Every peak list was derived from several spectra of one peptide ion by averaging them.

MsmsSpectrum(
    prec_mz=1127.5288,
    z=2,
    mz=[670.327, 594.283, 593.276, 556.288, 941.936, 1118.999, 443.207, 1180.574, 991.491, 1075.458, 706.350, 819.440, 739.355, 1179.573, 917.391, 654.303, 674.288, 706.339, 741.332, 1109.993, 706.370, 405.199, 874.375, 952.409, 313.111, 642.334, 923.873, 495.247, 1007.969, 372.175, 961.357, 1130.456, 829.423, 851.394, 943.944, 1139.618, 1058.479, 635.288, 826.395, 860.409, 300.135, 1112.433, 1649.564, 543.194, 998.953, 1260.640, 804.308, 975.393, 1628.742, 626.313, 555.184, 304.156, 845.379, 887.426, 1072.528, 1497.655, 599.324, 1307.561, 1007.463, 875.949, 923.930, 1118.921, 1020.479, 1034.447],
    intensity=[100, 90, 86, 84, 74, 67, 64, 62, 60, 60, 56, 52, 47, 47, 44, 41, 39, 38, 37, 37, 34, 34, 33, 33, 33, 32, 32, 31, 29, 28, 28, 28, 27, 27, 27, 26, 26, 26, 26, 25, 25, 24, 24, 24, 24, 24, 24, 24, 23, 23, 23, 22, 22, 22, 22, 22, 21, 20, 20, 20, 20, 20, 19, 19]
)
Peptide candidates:
1. IEEALNSC[+57.0215]SASTGDIISTTER 99%
Modifications: carbamidomethylation on C8
Elemental formula: C90H152N26O39S
Intensity explained: 44%
Annotated peaks:
- 304.156: y2
- 405.199: y3
- 593.276: y5
- 706.370: y6
- 819.440: y7
- 991.491: y9
- 1179.573: y11
- 1497.655: y14
- 941.936: y18^2
- 372.175: b3
- 443.207: b4
- 556.288: b5
- 670.327: b6
- 917.391: b8
- 1075.458: b10
- 739.355: b7-18
- 642.334: a6
- 1118.999: parent-17^2
- 1180.574: y11+i

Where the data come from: Species of origin: Zea mays. Note that fragmentation was by CID.